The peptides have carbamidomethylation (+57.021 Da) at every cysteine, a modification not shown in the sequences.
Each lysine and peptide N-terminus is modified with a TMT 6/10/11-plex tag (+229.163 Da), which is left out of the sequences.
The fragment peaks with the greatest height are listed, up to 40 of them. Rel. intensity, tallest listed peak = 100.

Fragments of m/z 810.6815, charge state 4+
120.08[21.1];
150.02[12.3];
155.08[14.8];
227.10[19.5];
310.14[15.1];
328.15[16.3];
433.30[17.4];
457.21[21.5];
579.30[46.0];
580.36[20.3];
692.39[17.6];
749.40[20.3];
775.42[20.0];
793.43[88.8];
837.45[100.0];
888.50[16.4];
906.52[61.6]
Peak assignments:
y2 433.30
y3 580.36
y5 837.45
b3 579.30
b4 692.39
b5 793.43
b6 906.52
b5-H2O 775.42
b6-H2O 888.50
PG internal 155.08
PE internal 227.10
PTE-H2O internal 310.14
PTE internal 328.15
imm. F 120.08
Candidates, best first: {"FSDLTIPEFTLPGVPTEVMVPCFGK": "90%"}
Modified residues: only the fixed ones
Mass error: -2.9 ppm
Cleavages seen: 7 of 24
From protein: Apolipoprotein Bb, tandem duplicate 1 isoform X1 (apobb.1, A0A8M2B7H0)
Protein's organism: Danio rerio
Observed mass: 3238.697 Da
Order not shown by the fragments: F1-D3, P7-V20, P21-C22, G24-K25

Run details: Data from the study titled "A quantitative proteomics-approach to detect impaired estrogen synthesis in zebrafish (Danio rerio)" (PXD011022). Material from Danio rerio was analysed. Recorded for this sample: material: liver; time: 21 days exposure. The protease used was trypsin. Instrument of acquisition: Q Exactive.